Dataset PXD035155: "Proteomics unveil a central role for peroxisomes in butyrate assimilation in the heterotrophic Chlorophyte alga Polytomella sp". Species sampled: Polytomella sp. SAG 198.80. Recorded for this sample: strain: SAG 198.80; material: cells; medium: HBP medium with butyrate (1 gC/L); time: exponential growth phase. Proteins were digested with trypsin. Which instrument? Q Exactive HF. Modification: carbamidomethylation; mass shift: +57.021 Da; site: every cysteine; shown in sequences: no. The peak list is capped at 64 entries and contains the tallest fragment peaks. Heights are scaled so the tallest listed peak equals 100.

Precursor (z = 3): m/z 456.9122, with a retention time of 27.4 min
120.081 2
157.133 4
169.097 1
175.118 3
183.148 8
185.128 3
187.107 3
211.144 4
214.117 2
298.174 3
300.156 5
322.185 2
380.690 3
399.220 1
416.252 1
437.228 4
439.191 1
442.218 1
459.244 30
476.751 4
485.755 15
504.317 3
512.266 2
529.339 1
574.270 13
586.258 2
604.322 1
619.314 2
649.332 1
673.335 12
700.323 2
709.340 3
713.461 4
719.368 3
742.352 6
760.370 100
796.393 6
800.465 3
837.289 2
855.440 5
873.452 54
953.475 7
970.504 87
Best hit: IADVPLSVDHFR
Est. probability: 99%
Elemental formula: C62H97N17O18; Precursor mass error: -3.6 ppm; Matched intensity: 92%; Cleavages seen: 10 of 11; Protein match: Aldehyde dehydrogenase domain-containing protein (PPAR00522_LOCUS17301, A0A7S0VE95); Precursor neutral mass: 1367.715 Da
Peaks accounted for:
120.081 2 Imm-F
157.133 4 a_2
169.097 1 SV-H2O internal
175.118 3 y_1
183.148 8 PL-CO internal
185.128 3 b_2
187.107 3 SV internal
211.144 4 PL internal
214.117 2 ?
298.174 3 PLS internal
300.156 5 b_3
322.185 2 y_2
380.690 3 y_6²⁺
399.220 1 b_4
416.252 1 ?
437.228 4 y_7²⁺
439.191 1 SVDH internal
442.218 1 y_3-NH3
459.244 30 y_3
476.751 4 y_8-H2O²⁺
485.755 15 y_8²⁺
504.317 3 ?
512.266 2 PLSVD internal
529.339 1 ?
574.270 13 y_4
586.258 2 ?
604.322 1 ?
619.314 2 y_11-H2O²⁺
649.332 1 ?
673.335 12 y_5
700.323 2 ?
709.340 3 ?
713.461 4 ?
719.368 3 ?
742.352 6 y_6-H2O
760.370 100 y_6
796.393 6 ?
800.465 3 ?
837.289 2 ?
855.440 5 y_7-H2O
873.452 54 y_7
953.475 7 y_8-NH3
970.504 87 y_8